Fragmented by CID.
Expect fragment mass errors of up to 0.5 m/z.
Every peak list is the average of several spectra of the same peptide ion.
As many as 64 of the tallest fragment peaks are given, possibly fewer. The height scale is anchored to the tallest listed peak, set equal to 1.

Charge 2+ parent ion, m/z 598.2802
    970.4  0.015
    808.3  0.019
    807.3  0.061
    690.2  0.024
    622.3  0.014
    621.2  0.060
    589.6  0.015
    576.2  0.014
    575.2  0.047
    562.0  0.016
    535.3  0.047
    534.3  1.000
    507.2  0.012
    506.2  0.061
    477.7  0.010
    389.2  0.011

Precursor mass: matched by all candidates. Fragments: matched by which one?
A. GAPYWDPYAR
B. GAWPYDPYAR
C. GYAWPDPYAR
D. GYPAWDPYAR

A, that is, GAPYWDPYAR. How many b and y ions does each candidate match? 8 for A, 5 for B, 4 for C and 6 for D.

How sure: 0.99
What each peak is: y4 (506.2) | y4 M+1 (507.2) | y8²⁺ (534.3) | b5 (575.2) | b5 M+1 (576.2) | y5 (621.2) | y5 M+1 (622.3) | b6 (690.2) | y6 (807.3) | y6 M+1 (808.3)